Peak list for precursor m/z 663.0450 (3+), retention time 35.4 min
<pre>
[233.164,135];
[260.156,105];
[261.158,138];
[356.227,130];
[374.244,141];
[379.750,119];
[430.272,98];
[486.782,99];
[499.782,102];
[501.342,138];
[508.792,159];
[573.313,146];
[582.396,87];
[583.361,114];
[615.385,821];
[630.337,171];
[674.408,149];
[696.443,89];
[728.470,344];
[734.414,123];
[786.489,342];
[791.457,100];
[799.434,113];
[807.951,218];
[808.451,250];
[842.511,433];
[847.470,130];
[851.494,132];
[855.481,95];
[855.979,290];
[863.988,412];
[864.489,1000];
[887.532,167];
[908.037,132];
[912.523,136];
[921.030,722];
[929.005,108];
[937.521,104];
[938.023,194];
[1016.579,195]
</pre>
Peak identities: 260.156 is y2 +IQ; 501.342 is y4 +KL; 615.385 is y5 +N; 728.470 is y6 +L; 842.511 is y7 +N; 863.988 is y15++; 937.521 is y16++ +F; 261.158 is b2 +IF; 374.244 is b3 +L; 786.489 is b7; 887.532 is b8 +T; 1016.579 is b9 +E; 508.792 is b9++; 573.313 is b10++ +E; 630.337 is b11++ +N; 807.951 is b14++ +LNK; 864.489 is b15++ +L; 921.030 is b16++ +I; 929.005 is y16-NH3++; 499.782 is b9-H2O++; 799.434 is b14-NH3++; 855.481 is b15-H2O++; 855.979 is b15-NH3++; 912.523 is b16-NH3++; 233.164 is a2; 356.227 is internal LKN; 808.451 is b14++ 13C; 938.023 is y16++ 13C
Sequences that fit: {"IFLKNGITEENLNKLIQ": "confident, 99%"}
Mods: none | Monoisotopic mass: 1986.1150 Da | Mass error: -0.9 ppm | Bond coverage: 13 of 16 | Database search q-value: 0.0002 | Source protein: Syntaxin-binding protein 1 (Stxbp1, O08599) | Organism: Mus musculus | Precursor neutral mass: 1986.113 Da

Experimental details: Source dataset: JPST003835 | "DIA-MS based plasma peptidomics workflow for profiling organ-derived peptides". The sample analysed here came from Mus musculus. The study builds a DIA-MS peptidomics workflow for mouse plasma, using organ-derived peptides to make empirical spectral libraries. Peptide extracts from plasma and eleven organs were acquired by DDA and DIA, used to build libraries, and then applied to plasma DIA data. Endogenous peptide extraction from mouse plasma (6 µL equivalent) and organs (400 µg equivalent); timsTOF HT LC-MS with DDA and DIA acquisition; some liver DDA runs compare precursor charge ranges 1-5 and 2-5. The peptides were not produced by a protease digestion step. Measured on timsTOF HT.